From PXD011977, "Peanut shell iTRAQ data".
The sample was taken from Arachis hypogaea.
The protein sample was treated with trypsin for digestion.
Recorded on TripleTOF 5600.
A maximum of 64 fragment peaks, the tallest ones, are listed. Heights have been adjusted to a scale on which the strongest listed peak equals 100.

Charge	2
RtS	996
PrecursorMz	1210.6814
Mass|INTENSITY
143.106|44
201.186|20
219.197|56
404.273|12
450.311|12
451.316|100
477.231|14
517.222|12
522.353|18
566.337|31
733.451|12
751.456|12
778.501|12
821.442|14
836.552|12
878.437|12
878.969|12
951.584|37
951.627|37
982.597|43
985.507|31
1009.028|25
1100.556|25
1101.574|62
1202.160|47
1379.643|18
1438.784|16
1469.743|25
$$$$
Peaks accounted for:
mz,ion
451.316,y1 +K(+304.21)
566.337,y2 +D
778.501,y4 +LV
982.597,y6 +GF
1469.743,y11
1009.028,y13²⁺ +K(+304.21)D
404.273,b1 +(+304.21)-V
951.627,b3 +K(+304.21)D
1438.784,b8
985.507,b13²⁺
1202.160,prec-NH3²⁺
Interpretation: (+304.21)-VK(+304.21)DEEGGDGFLVDK(+304.21)
Confidence: probable
Alternative assignments: nothing close
PTMs: an iTRAQ 8-plex tag on the N-terminus, an iTRAQ 8-plex tag on K2 and an iTRAQ 8-plex tag on K14; Formula: C86[13C]21H174N25[15N]3O34; Bonds covered: 6 of 13; Observed mass: 2419.348 Da